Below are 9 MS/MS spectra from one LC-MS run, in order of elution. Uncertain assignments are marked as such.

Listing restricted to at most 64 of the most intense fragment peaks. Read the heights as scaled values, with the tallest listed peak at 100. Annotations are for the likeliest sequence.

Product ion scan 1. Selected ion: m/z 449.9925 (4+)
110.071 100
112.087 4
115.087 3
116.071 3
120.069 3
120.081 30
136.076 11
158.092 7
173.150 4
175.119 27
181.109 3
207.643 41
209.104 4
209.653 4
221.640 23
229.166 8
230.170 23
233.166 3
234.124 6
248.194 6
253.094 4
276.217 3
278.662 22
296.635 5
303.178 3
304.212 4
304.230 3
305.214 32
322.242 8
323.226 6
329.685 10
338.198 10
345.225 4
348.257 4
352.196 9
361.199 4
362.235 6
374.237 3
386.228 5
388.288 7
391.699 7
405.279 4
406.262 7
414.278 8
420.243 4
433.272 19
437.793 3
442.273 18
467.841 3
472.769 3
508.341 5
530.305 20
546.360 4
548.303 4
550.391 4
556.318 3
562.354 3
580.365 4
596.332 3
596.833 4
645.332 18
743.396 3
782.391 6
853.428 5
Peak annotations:
- 110.071: immonium H
- 112.087: immonium R-NH3
- 120.081: immonium F
- 158.092: y1-NH3
- 175.119: y1
- 181.109: internal-AH-CO
- 209.104: internal-AH
- 221.640: b1++
- 253.094: internal-HN[+0.9840]
- 278.662: b2++
- 305.214: intact tag
- 345.225: y3
- 352.196: b3++
- 391.699: y7++
- 414.278: a1
- 442.273: b1
- 472.769: b5++
- 530.305: y5
- 556.318: b2
- 645.332: y6
- 782.391: y7
- 853.428: y8
Best candidate: [+304.2071]-HNFLQAHN[+0.9840]GQGLR
Reliability: 99%
Alternative assignments: none in contention
Modifications: a TMTpro tag on the N-terminus and deamidation on N8; Mass error: +0.4 ppm; Matched intensity: 57%; Taxon: Homo sapiens; Neutral mass: 1795.941 Da

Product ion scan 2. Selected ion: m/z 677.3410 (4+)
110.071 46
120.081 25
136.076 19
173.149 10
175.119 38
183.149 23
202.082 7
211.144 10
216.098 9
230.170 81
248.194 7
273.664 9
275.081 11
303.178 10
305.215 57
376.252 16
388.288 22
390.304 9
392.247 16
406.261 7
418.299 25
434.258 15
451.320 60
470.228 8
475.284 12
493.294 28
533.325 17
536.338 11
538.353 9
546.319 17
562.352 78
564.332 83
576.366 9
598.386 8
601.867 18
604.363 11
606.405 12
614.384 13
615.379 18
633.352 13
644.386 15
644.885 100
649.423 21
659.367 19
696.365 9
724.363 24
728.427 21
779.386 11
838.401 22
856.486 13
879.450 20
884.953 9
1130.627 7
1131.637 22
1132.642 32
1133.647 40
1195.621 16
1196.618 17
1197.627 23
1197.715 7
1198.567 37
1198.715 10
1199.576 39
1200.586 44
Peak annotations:
- 110.071: immonium H
- 120.081: immonium F
- 136.076: immonium Y
- 305.215: intact tag
- 392.247: b1
- 451.320: y1
- 475.284: b2-H2O
- 493.294: b2
- 536.338: a3
- 546.319: b3-H2O
- 564.332: b3
- 614.384: y2
- 696.365: a4
- 724.363: b4
- 728.427: y3
- 779.386: y10++
- 838.401: b5
- 856.486: y4
Best candidate: [+304.2071]-STAC[+57.0215]NTPLSNFESHQNYK[+304.2071]
Reliability: 99%
Alternative assignments: none in contention
Modifications: a TMTpro tag on the N-terminus, carbamidomethylation on C4 and a TMTpro tag on K18; Mass error: -0.6 ppm; Matched intensity: 33%; Taxon: Homo sapiens; Neutral mass: 2705.335 Da

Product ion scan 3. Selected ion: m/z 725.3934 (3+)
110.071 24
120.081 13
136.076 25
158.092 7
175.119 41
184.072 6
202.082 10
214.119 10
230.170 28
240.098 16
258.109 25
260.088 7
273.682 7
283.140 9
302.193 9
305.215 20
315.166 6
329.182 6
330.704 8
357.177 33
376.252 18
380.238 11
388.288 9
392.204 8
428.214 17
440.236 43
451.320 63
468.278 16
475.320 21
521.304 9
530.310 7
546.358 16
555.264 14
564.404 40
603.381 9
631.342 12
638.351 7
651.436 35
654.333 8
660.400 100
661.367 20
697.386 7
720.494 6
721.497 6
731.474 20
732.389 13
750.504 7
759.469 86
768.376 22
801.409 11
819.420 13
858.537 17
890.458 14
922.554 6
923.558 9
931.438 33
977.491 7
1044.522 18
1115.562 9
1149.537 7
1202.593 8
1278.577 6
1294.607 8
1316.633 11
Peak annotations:
- 110.071: immonium H
- 136.076: immonium Y
- 158.092: y1-NH3
- 175.119: y1
- 184.072: internal-NS-H2O
- 202.082: internal-NS
- 214.119: internal-VN
- 305.215: intact tag
- 376.252: b1
- 440.236: y4
- 475.320: b2
- 546.358: b3
- 555.264: y5
- 603.381: b4
- 654.333: y6
- 660.400: b5
- 731.474: a6
- 759.469: b6
- 768.376: y7
- 858.537: b7
- 931.438: y8
- 1044.522: y9
- 1115.562: y10
- 1202.593: y11
- 1316.633: y12
Best candidate: [+304.2071]-AVAGGVVNSALYNVDAGHR
Reliability: 99%
Alternative assignments: none in contention
Modifications: a TMTpro tag on the N-terminus; Mass error: +0.9 ppm; Matched intensity: 52%; Taxon: Homo sapiens; Neutral mass: 2173.158 Da

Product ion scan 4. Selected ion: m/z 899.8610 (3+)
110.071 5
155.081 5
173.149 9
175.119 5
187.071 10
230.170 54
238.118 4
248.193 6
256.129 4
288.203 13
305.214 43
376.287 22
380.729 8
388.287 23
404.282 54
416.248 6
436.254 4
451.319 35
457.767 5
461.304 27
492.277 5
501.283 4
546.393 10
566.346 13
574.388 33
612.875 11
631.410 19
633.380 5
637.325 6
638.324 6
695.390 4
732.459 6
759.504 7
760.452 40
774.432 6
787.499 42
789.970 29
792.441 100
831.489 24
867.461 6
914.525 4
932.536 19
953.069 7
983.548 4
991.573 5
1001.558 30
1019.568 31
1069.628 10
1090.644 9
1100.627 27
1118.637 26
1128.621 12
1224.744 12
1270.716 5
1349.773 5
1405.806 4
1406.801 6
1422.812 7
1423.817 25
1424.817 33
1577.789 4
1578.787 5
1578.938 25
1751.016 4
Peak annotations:
- 155.081: internal-PG
- 187.071: internal-GE
- 238.118: internal-PGT-H2O
- 256.129: internal-PGT
- 305.214: intact tag
- 376.287: a1
- 404.282: b1
- 451.319: y1
- 461.304: b2
- 546.393: a3
- 566.346: y2
- 574.388: b3
- 612.875: y5++
- 631.410: b4
- 695.390: y3
- 732.459: a5
- 760.452: b5
- 774.432: y4-H2O
- 787.499: internal-PGTVK[+304.2071]
- 789.970: y9++
- 792.441: y4
- 831.489: b6
- 914.525: b7-H2O
- 932.536: b7
- 953.069: b14++
- 991.573: a8
- 1001.558: b8-H2O
- 1019.568: b8
- 1090.644: a9
- 1100.627: b9-H2O
- 1118.637: b9
- 1224.744: y5
- 1578.938: y9
Best candidate: [+304.2071]-VGLGEATSVPGTVK[+304.2071]PEDK[+304.2071] as its M+1 isotope
Reliability: 99%
Alternative assignments: none in contention
Modifications: a TMTpro tag on the N-terminus, a TMTpro tag on K14 and a TMTpro tag on K18; Matched intensity: 71%; Taxon: Homo sapiens; Neutral mass: 2696.561 Da (M+1 peak)

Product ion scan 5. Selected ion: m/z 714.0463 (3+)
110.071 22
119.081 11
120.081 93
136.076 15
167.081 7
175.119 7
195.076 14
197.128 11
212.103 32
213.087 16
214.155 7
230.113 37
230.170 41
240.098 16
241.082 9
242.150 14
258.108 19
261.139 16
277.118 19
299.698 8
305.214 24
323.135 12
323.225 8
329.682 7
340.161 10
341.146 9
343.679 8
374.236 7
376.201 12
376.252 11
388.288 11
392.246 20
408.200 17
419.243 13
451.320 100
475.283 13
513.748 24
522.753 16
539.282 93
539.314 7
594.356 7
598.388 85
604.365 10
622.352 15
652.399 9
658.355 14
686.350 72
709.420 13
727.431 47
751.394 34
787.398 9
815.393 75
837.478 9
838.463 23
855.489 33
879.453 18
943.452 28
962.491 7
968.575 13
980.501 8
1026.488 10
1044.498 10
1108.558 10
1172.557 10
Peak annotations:
- 120.081: immonium F
- 212.103: internal-QT-H2O
- 214.155: internal-QI-CO
- 230.113: internal-QT
- 240.098: internal-EQ-H2O
- 242.150: internal-QI
- 258.108: internal-EQ
- 277.118: internal-FE
- 299.698: y2++
- 305.214: intact tag
- 392.246: b1
- 419.243: y4-H2O++
- 451.320: y1
- 475.283: b2-CH4SO
- 539.282: b2
- 598.388: y2
- 622.352: b3-CH4SO
- 658.355: a3
- 686.350: b3
- 709.420: y3-H2O
- 727.431: y3
- 751.394: b4-CH4SO
- 787.398: a4
- 815.393: b4
- 837.478: y4-H2O
- 838.463: y4-NH3
- 855.489: y4
- 879.453: b5-CH4SO
- 943.452: b5
- 968.575: y5
- 980.501: b6-CH4SO
- 1026.488: b6-H2O
- 1044.498: b6
- 1108.558: b7-CH4SO
- 1172.557: b7
Best candidate: [+304.2071]-SM[+15.9949]FEQTQIQEFK[+304.2071]
Reliability: 99%
Alternative assignments: none in contention
Modifications: a TMTpro tag on the N-terminus, oxidation on M2 and a TMTpro tag on K12; Mass error: +0.2 ppm; Matched intensity: 74%; Taxon: Homo sapiens; Neutral mass: 2139.117 Da

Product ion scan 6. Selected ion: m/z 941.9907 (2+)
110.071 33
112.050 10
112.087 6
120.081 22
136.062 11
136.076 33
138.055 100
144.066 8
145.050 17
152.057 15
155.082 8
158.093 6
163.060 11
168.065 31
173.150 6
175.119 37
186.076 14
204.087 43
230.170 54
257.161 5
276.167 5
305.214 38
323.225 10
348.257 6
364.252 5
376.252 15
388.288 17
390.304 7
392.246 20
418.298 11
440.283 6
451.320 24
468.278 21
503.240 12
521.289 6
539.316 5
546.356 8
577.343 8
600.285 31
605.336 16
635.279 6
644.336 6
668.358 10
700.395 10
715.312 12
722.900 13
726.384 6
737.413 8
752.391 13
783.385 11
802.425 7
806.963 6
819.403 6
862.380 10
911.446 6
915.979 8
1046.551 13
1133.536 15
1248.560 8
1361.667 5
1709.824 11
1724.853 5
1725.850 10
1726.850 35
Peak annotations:
- 112.087: immonium R-NH3
- 120.081: immonium F
- 136.076: immonium Y
- 158.093: y1-NH3
- 175.119: y1
- 257.161: y2-NH3
- 305.214: intact tag
- 364.252: a1
- 392.246: b1
- 521.289: b2
- 668.358: b3
Best candidate: [+304.2071]-SEFASGNTYALYVR as its M+1 isotope
Reliability: 55%
Alternative assignments: none in contention
Neutral mass: 1881.967 Da (M+1 peak)

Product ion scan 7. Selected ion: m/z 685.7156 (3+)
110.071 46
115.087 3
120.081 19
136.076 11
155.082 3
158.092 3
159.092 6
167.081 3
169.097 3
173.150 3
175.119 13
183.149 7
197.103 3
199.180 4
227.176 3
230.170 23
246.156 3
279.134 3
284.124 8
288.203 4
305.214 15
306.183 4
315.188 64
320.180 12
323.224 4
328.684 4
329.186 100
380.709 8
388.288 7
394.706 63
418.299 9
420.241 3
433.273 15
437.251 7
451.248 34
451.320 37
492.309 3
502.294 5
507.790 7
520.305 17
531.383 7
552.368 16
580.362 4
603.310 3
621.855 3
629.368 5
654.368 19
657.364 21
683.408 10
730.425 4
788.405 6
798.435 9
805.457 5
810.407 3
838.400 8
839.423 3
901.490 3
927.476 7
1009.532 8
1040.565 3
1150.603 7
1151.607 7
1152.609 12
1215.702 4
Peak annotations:
- 110.071: immonium H
- 199.180: internal-LL-CO
- 227.176: internal-LL
- 305.214: intact tag
- 320.180: b3-H2O++
- 329.186: b3++
- 394.706: b4++
- 433.273: b1
- 451.248: b5++
- 451.320: y1
- 492.309: a2
- 502.294: b2-H2O
- 507.790: b6++
- 520.305: b2
- 552.368: y2
- 629.368: a3
- 657.364: b3
- 683.408: y3
- 788.405: b4
- 798.435: y4
- 901.490: b5
- 927.476: y5
- 1040.565: y6
Best candidate: [+304.2071]-QSHMLLIEDMTK[+304.2071] as its M+1 isotope
Reliability: 99%
Alternative assignments: none in contention
Modifications: a TMTpro tag on the N-terminus and a TMTpro tag on K12; Matched intensity: 58%; Taxon: Homo sapiens; Neutral mass: 2054.125 Da (M+1 peak)

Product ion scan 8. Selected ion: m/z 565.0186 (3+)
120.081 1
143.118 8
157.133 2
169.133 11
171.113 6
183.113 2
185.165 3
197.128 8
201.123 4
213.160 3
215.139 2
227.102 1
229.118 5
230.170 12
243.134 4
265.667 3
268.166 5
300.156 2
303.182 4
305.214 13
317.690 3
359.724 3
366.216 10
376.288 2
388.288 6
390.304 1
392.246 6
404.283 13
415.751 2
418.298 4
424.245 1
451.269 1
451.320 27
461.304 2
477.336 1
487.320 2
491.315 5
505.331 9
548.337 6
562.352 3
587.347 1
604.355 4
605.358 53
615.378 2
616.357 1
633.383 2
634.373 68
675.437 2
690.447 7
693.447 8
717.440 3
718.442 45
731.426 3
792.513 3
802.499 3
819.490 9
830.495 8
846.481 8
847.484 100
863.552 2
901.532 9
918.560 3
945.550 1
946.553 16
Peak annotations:
- 268.166: internal-PVA
- 300.156: internal-AVE
- 305.214: intact tag
- 392.246: b1
- 451.320: y1
- 477.336: a2
- 487.320: b2-H2O
- 505.331: b2
- 616.357: b3-H2O
- 634.373: b3
- 675.437: y3-H2O
- 693.447: y3
- 731.426: b4
- 792.513: y4
- 802.499: a5
- 830.495: b5
- 863.552: y5
- 901.532: b6
Best candidate: [+304.2071]-SLEPVAVELK[+304.2071]
Reliability: 99%
Alternative assignments: none in contention
Modifications: a TMTpro tag on the N-terminus and a TMTpro tag on K10; Mass error: +1.2 ppm; Matched intensity: 30%; Taxon: Homo sapiens; Neutral mass: 1692.034 Da

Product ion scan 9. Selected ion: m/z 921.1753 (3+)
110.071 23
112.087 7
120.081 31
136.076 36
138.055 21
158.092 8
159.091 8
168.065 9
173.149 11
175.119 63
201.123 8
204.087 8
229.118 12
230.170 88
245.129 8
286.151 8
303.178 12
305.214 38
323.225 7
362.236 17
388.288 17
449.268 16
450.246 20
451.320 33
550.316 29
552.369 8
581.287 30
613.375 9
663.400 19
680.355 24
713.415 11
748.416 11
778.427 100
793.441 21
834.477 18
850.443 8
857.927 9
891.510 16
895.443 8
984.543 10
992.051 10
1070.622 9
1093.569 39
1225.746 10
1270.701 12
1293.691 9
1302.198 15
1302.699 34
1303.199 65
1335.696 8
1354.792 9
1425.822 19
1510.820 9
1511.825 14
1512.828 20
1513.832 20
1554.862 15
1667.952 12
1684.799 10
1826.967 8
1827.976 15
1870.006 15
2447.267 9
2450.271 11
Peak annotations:
- 112.087: immonium R-NH3
- 120.081: immonium F
- 158.092: y1-NH3
- 175.119: y1
- 201.123: internal-LS
- 229.118: internal-LD
- 286.151: y2-NH3
- 303.178: y2
- 305.214: intact tag
- 362.236: b1
- 449.268: b2
- 450.246: y3
- 550.316: b3
- 581.287: y4
- 613.375: y7++
- 663.400: b4
- 680.355: y5
- 713.415: y9++
- 778.427: b5
- 793.441: y6
- 834.477: y11++
- 891.510: b6
- 984.543: b13++
- 992.051: y14++
- 1093.569: b8
- 1225.746: y7
- 1335.696: b10
- 1354.792: y8
- 1425.822: y9
- 1554.862: y10
- 1667.952: y11
- 1870.006: y13
Best candidate: [+304.2071]-GSTLDLSDLEAEK[+304.2071]LVMFQR as its M+1 isotope
Reliability: 99%
Alternative assignments: none in contention
Modifications: a TMTpro tag on the N-terminus and a TMTpro tag on K13; Matched intensity: 54%; Taxon: Homo sapiens; Neutral mass: 2760.504 Da (M+1 peak)

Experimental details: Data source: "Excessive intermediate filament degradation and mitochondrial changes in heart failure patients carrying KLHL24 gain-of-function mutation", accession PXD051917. The sample analysed here came from Homo sapiens. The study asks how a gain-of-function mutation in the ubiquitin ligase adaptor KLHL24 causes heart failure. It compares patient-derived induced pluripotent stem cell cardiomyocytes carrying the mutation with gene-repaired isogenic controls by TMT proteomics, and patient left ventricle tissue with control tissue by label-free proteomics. The protease here was trypsin. These are HCD spectra acquired on Orbitrap Exploris 480.